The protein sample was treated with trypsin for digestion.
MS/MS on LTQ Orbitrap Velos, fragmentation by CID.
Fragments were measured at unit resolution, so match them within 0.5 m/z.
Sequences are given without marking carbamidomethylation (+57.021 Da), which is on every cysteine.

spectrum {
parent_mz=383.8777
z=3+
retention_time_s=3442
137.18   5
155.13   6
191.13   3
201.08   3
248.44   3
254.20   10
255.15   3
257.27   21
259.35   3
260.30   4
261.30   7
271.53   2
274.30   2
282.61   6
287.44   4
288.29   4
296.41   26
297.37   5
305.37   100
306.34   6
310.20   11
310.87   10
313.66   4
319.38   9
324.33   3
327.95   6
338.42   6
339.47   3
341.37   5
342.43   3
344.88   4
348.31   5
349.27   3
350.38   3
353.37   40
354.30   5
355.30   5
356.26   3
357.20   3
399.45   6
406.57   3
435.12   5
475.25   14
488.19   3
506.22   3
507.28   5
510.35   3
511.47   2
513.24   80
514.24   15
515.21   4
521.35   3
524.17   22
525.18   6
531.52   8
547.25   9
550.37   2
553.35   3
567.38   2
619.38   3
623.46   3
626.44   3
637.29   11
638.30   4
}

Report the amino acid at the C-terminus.
K, lysine.

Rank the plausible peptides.
SLHDALCVVK[Label:13C(6)15N(2)]
ID confidence: 0.99
Alternatives: none

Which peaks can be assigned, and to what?
y1 155.13, b2 201.08, y2 254.20, y4 2+ 257.27, a3 or b6-H2O 2+ 310.20, b6 2+ 319.38, y3 353.37, y3 isotope 354.30, y8 2+ 475.25, y4 513.24, y4 isotope 514.24, b5 524.17, b5 isotope 525.18, y5 626.44, b6 637.29, b6 isotope 638.30

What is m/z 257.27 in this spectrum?
The identity of the m/z 257.27 peak is y4 2+: the last 4 residues (CVVK), charge 2+.